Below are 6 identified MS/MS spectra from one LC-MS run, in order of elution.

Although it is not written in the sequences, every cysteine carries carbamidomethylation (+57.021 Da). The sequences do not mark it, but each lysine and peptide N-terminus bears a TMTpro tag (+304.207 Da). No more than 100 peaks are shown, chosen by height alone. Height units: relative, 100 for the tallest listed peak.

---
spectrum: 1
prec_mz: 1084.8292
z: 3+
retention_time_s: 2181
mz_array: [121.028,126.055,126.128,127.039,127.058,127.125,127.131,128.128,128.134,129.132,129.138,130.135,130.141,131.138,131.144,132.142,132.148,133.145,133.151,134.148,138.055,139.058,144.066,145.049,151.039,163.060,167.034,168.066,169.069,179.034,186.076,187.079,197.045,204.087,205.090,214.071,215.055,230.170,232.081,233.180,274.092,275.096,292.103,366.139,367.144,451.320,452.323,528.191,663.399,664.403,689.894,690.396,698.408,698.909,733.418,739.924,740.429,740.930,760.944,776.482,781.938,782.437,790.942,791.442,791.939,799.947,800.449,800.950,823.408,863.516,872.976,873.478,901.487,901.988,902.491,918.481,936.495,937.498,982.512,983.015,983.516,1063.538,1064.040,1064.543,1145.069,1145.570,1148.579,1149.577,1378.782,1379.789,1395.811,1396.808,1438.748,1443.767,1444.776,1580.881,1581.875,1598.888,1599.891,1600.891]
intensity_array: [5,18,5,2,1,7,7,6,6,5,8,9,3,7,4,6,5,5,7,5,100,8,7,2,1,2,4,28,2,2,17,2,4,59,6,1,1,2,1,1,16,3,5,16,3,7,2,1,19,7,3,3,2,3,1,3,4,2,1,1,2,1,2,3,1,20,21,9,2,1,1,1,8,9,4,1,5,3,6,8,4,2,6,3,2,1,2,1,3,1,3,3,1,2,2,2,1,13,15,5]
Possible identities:
* N(+1856.66)NSIPDK (0.90)
Monoisotopic mass: 3251.4570 Da
Organism: Homo sapiens
Labelled peaks: 451.320 -> y1+, 663.399 -> y3+, 776.482 -> y4+, 863.516 -> y5+, 733.418 -> b4+, 138.055 -> ox HexNAc fragment, 144.066 -> ox HexNAc fragment, 168.066 -> ox HexNAc-2H2O, 186.076 -> ox HexNAc-H2O, 204.087 -> ox HexNAc, 274.092 -> ox NeuAc-H2O, 292.103 -> ox NeuAc, 366.139 -> ox HexHexNAc, 528.191 -> ox Hex2HexNAc, 698.408 -> Y0++, 799.947 -> Y1++, 872.976 -> Y1+Fuc++, 901.487 -> Y2++, 982.512 -> Y3++, 1063.538 -> Y4++, 1395.811 -> Y0+, 1598.888 -> Y1+, 126.128 -> reporter ion, 127.125 -> reporter ion, 127.131 -> reporter ion, 128.128 -> reporter ion, 128.134 -> reporter ion, 129.132 -> reporter ion, 129.138 -> reporter ion, 130.135 -> reporter ion, 130.141 -> reporter ion, 131.138 -> reporter ion, 131.144 -> reporter ion, 132.142 -> reporter ion, 132.148 -> reporter ion, 133.145 -> reporter ion, 133.151 -> reporter ion, 134.148 -> reporter ion, 139.058 -> ox HexNAc fragment 13C, 169.069 -> ox HexNAc-2H2O 13C, 187.079 -> ox HexNAc-H2O 13C, 205.090 -> ox HexNAc 13C, 275.096 -> ox NeuAc-H2O 13C, 367.144 -> ox HexHexNAc 13C, 452.323 -> y1+ 13C, 664.403 -> y3+ 13C, 698.909 -> Y0++ 13C, 800.449 -> Y1++ 13C, 800.950 -> Y1++ 13C2, 873.478 -> Y1+Fuc++ 13C, 901.988 -> Y2++ 13C, 902.491 -> Y2++ 13C2, 983.015 -> Y3++ 13C, 983.516 -> Y3++ 13C2, 1396.808 -> Y0+ 13C, 1599.891 -> Y1+ 13C, 1600.891 -> Y1+ 13C2

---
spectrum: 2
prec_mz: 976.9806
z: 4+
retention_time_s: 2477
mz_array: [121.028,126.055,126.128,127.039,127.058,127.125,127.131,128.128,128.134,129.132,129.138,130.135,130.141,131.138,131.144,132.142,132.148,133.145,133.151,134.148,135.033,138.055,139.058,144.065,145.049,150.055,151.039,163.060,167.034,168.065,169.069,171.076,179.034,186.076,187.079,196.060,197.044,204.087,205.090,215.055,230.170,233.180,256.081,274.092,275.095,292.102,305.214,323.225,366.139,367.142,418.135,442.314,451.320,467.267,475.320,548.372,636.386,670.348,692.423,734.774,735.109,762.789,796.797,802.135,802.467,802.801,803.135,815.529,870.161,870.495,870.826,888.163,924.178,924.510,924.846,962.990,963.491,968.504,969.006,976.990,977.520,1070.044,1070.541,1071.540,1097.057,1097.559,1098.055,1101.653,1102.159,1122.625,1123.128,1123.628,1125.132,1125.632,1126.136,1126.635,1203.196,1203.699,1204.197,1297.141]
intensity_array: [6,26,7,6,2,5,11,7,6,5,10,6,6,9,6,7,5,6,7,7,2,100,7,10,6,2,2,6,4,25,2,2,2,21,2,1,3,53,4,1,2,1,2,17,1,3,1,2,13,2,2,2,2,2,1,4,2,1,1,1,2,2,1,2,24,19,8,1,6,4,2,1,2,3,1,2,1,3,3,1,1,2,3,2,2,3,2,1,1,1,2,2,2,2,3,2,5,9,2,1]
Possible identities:
* NVTAQICIDKK carrying about 1703 Da of N-glycan of unsettled composition (0.90)
Labelled peaks: 451.320 -> y1+, 442.314 -> y2++, 636.386 -> y5++, 138.055 -> ox HexNAc fragment, 144.065 -> ox HexNAc fragment, 168.065 -> ox HexNAc-2H2O, 186.076 -> ox HexNAc-H2O, 204.087 -> ox HexNAc, 366.139 -> ox HexHexNAc, 734.774 -> Y0+++, 802.467 -> Y1+++, 870.161 -> Y2+++, 924.178 -> Y3+++, 1101.653 -> Y0++, 1203.196 -> Y1++, 305.214 -> whole tag, 126.128 -> reporter ion, 127.125 -> reporter ion, 127.131 -> reporter ion, 128.128 -> reporter ion, 128.134 -> reporter ion, 129.132 -> reporter ion, 129.138 -> reporter ion, 130.135 -> reporter ion, 130.141 -> reporter ion, 131.138 -> reporter ion, 131.144 -> reporter ion, 132.142 -> reporter ion, 132.148 -> reporter ion, 133.145 -> reporter ion, 133.151 -> reporter ion, 134.148 -> reporter ion, 139.058 -> ox HexNAc fragment 13C, 169.069 -> ox HexNAc-2H2O 13C, 187.079 -> ox HexNAc-H2O 13C, 205.090 -> ox HexNAc 13C, 367.142 -> ox HexHexNAc 13C, 735.109 -> Y0+++ 13C, 802.801 -> Y1+++ 13C, 803.135 -> Y1+++ 13C2, 870.495 -> Y2+++ 13C, 870.826 -> Y2+++ 13C2, 924.510 -> Y3+++ 13C, 924.846 -> Y3+++ 13C2, 1102.159 -> Y0++ 13C, 1203.699 -> Y1++ 13C, 1204.197 -> Y1++ 13C2

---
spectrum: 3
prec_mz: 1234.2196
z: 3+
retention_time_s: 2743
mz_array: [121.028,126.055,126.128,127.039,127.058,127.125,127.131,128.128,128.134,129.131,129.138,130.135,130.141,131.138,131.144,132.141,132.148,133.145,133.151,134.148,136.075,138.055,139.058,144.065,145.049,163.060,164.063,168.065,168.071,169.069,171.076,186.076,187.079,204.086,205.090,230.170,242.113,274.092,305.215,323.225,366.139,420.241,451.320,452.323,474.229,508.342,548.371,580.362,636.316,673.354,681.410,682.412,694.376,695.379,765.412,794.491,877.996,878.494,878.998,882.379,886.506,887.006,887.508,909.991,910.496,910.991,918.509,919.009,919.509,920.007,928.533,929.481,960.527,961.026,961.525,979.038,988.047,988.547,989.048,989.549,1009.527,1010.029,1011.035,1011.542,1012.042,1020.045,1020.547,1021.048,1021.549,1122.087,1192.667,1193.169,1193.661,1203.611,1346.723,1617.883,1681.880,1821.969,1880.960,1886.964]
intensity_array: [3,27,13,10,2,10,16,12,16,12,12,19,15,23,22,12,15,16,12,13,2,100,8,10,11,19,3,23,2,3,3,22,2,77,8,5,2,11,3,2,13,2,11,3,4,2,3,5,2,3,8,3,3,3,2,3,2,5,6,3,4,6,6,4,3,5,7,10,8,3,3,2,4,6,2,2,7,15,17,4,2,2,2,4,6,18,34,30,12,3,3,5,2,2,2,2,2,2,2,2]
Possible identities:
* M(+15.99)LEAYNLTEK carrying about 1865 Da of N-glycan of unsettled composition (0.90)
Labelled peaks: 451.320 -> y1+, 580.362 -> y2+, 681.410 -> y3+, 794.491 -> y4+, 694.376 -> b3+, 765.412 -> b4+, 138.055 -> ox HexNAc fragment, 144.065 -> ox HexNAc fragment, 168.065 -> ox HexNAc-2H2O, 186.076 -> ox HexNAc-H2O, 204.086 -> ox HexNAc, 366.139 -> ox HexHexNAc, 918.509 -> Y0++, 1020.045 -> Y1++, 136.075 -> imm Y, 305.215 -> whole tag, 126.128 -> reporter ion, 127.125 -> reporter ion, 127.131 -> reporter ion, 128.128 -> reporter ion, 128.134 -> reporter ion, 129.131 -> reporter ion, 129.138 -> reporter ion, 130.135 -> reporter ion, 130.141 -> reporter ion, 131.138 -> reporter ion, 131.144 -> reporter ion, 132.141 -> reporter ion, 132.148 -> reporter ion, 133.145 -> reporter ion, 133.151 -> reporter ion, 134.148 -> reporter ion, 139.058 -> ox HexNAc fragment 13C, 169.069 -> ox HexNAc-2H2O 13C, 187.079 -> ox HexNAc-H2O 13C, 205.090 -> ox HexNAc 13C, 452.323 -> y1+ 13C, 682.412 -> y3+ 13C, 919.009 -> Y0++ 13C, 919.509 -> Y0++ 13C2, 920.007 -> Y0++ 13C3, 1020.547 -> Y1++ 13C, 1021.048 -> Y1++ 13C2, 1021.549 -> Y1++ 13C3

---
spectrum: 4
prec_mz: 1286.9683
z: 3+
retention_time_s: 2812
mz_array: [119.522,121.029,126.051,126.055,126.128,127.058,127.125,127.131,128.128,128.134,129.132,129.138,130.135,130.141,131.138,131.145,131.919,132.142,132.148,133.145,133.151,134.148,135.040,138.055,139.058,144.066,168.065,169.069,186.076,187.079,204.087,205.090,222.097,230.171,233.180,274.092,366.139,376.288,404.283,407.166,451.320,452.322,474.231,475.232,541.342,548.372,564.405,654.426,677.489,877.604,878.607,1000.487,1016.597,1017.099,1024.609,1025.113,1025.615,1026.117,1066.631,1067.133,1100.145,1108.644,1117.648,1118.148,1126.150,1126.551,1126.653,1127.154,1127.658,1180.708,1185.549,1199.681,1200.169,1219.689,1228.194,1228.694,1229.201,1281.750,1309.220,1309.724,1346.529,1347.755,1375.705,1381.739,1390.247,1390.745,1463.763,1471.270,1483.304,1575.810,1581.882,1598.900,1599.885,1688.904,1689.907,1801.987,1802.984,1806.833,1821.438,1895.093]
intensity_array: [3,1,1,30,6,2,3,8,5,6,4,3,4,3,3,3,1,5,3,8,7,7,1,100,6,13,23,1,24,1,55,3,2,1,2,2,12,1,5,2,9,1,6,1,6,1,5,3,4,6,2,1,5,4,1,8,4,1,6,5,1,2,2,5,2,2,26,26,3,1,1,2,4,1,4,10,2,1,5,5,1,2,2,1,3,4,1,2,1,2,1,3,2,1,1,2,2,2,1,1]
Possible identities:
* VHIN(+1809.67)TTSDSILLK (0.90)
Monoisotopic mass: 3857.8788 Da
Organism: Homo sapiens
Labelled peaks: 451.320 -> y1+, 564.405 -> y2+, 677.489 -> y3+, 877.604 -> y5+, 1180.708 -> y8+, 1281.750 -> y9+, 404.283 -> b1+, 541.342 -> b2+, 654.426 -> b3+, 1598.900 -> b12+, 1581.882 -> b12-NH3+, 376.288 -> a1+, 138.055 -> ox HexNAc fragment, 144.066 -> ox HexNAc fragment, 168.065 -> ox HexNAc-2H2O, 186.076 -> ox HexNAc-H2O, 204.087 -> ox HexNAc, 366.139 -> ox HexHexNAc, 1025.113 -> Y0++, 1126.653 -> Y1++, 1199.681 -> Y1+Fuc++, 1228.194 -> Y2++, 1309.220 -> Y3++, 1390.247 -> Y4++, 1471.270 -> Y5++, 126.128 -> reporter ion, 127.125 -> reporter ion, 127.131 -> reporter ion, 128.128 -> reporter ion, 128.134 -> reporter ion, 129.132 -> reporter ion, 129.138 -> reporter ion, 130.135 -> reporter ion, 130.141 -> reporter ion, 131.138 -> reporter ion, 131.145 -> reporter ion, 132.142 -> reporter ion, 132.148 -> reporter ion, 133.145 -> reporter ion, 133.151 -> reporter ion, 134.148 -> reporter ion, 139.058 -> ox HexNAc fragment 13C, 169.069 -> ox HexNAc-2H2O 13C, 187.079 -> ox HexNAc-H2O 13C, 205.090 -> ox HexNAc 13C, 452.322 -> y1+ 13C, 878.607 -> y5+ 13C, 1025.615 -> Y0++ 13C, 1026.117 -> Y0++ 13C2, 1127.154 -> Y1++ 13C, 1127.658 -> Y1++ 13C2, 1228.694 -> Y2++ 13C, 1229.201 -> Y2++ 13C2, 1309.724 -> Y3++ 13C, 1390.745 -> Y4++ 13C

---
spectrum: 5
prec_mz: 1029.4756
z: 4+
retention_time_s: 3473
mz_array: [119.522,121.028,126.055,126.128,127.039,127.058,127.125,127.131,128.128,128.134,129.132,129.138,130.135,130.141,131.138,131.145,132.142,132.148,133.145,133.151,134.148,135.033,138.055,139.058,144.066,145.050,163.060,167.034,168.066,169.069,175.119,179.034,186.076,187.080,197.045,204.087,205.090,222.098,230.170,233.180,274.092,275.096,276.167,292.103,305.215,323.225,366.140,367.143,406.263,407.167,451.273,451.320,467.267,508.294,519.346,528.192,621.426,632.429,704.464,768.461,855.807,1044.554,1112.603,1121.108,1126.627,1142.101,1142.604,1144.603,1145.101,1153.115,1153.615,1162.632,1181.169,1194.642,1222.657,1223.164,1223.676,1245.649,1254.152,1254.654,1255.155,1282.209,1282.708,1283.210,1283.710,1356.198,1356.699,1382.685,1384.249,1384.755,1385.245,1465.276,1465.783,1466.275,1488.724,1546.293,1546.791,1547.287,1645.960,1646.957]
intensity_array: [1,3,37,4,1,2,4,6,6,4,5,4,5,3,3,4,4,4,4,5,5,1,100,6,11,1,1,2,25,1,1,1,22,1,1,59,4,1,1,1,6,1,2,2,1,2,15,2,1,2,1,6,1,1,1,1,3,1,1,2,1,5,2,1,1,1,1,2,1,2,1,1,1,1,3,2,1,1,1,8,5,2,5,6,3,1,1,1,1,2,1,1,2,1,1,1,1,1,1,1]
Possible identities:
* TLLNASCDNMLM(+15.99)GIK carrying about 1810 Da of N-glycan of unsettled composition (0.90)
Labelled peaks: 451.320 -> y1+, 621.426 -> y3+, 768.461 -> y4+, 632.429 -> b3+, 704.464 -> y4-CH4SO+, 138.055 -> ox HexNAc fragment, 144.066 -> ox HexNAc fragment, 168.066 -> ox HexNAc-2H2O, 186.076 -> ox HexNAc-H2O, 204.087 -> ox HexNAc, 366.140 -> ox HexHexNAc, 528.192 -> ox Hex2HexNAc, 1153.115 -> Y0++, 1254.654 -> Y1++, 1356.198 -> Y2++, 305.215 -> whole tag, 126.128 -> reporter ion, 127.125 -> reporter ion, 127.131 -> reporter ion, 128.128 -> reporter ion, 128.134 -> reporter ion, 129.132 -> reporter ion, 129.138 -> reporter ion, 130.135 -> reporter ion, 130.141 -> reporter ion, 131.138 -> reporter ion, 131.145 -> reporter ion, 132.142 -> reporter ion, 132.148 -> reporter ion, 133.145 -> reporter ion, 133.151 -> reporter ion, 134.148 -> reporter ion, 139.058 -> ox HexNAc fragment 13C, 169.069 -> ox HexNAc-2H2O 13C, 187.080 -> ox HexNAc-H2O 13C, 205.090 -> ox HexNAc 13C, 367.143 -> ox HexHexNAc 13C, 1153.615 -> Y0++ 13C, 1255.155 -> Y1++ 13C, 1356.699 -> Y2++ 13C

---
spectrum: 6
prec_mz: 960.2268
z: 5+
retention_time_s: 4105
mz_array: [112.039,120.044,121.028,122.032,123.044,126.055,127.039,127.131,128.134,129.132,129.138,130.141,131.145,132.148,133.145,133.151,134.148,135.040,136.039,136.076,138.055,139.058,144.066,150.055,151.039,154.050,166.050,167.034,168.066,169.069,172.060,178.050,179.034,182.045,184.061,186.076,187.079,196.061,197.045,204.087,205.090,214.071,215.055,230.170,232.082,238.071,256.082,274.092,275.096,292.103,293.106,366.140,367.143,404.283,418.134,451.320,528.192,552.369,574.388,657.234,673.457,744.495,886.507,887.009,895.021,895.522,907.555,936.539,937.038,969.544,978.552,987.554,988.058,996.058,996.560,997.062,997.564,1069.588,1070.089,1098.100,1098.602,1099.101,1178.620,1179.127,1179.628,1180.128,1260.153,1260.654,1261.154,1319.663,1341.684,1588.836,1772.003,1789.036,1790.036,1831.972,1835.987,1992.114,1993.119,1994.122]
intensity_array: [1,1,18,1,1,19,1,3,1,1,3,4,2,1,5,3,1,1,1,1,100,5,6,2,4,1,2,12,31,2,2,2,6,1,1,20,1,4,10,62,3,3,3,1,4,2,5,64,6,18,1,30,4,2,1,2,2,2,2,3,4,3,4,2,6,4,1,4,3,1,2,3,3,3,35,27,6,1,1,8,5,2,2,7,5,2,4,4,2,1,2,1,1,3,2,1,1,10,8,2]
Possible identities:
* VGLVAYSN(+3007.06)ETK picked at isotope +1 (0.90)
Monoisotopic mass: 4795.0858 Da
Organism: Homo sapiens
Labelled peaks: 451.320 -> y1+, 552.369 -> y2+, 404.283 -> b1+, 574.388 -> b3+, 673.457 -> b4+, 744.495 -> b5+, 907.555 -> b6+, 138.055 -> ox HexNAc fragment, 144.066 -> ox HexNAc fragment, 168.066 -> ox HexNAc-2H2O, 186.076 -> ox HexNAc-H2O, 204.087 -> ox HexNAc, 274.092 -> ox NeuAc-H2O, 292.103 -> ox NeuAc, 366.140 -> ox HexHexNAc, 528.192 -> ox Hex2HexNAc, 657.234 -> ox HexHexNAcNeuAc, 895.021 -> Y0++, 996.560 -> Y1++, 1069.588 -> Y1+Fuc++, 1098.100 -> Y2++, 1179.127 -> Y3++, 1260.153 -> Y4++, 1789.036 -> Y0+, 1992.114 -> Y1+, 136.076 -> imm Y, 127.131 -> reporter ion, 128.134 -> reporter ion, 129.132 -> reporter ion, 129.138 -> reporter ion, 130.141 -> reporter ion, 131.145 -> reporter ion, 132.148 -> reporter ion, 133.145 -> reporter ion, 133.151 -> reporter ion, 134.148 -> reporter ion, 139.058 -> ox HexNAc fragment 13C, 169.069 -> ox HexNAc-2H2O 13C, 187.079 -> ox HexNAc-H2O 13C, 205.090 -> ox HexNAc 13C, 275.096 -> ox NeuAc-H2O 13C, 293.106 -> ox NeuAc 13C, 367.143 -> ox HexHexNAc 13C, 895.522 -> Y0++ 13C, 997.062 -> Y1++ 13C, 997.564 -> Y1++ 13C2, 1070.089 -> Y1+Fuc++ 13C, 1098.602 -> Y2++ 13C, 1099.101 -> Y2++ 13C2, 1179.628 -> Y3++ 13C, 1180.128 -> Y3++ 13C2, 1260.654 -> Y4++ 13C, 1261.154 -> Y4++ 13C2, 1790.036 -> Y0+ 13C, 1993.119 -> Y1+ 13C, 1994.122 -> Y1+ 13C2

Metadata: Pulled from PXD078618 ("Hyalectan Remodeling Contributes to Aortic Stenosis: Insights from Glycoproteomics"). Taxon: Homo sapiens. The sample: material: aortic valve leaflet; extract: guanidine HCl extract, glycopeptide enriched (HILIC-Z); multiplexed groups: control valve, noncalcified and calcified regions of diseased valve, pooled reference. Digestion of the proteins employed trypsin. Instrument and fragmentation method: Orbitrap Ascend, HCD.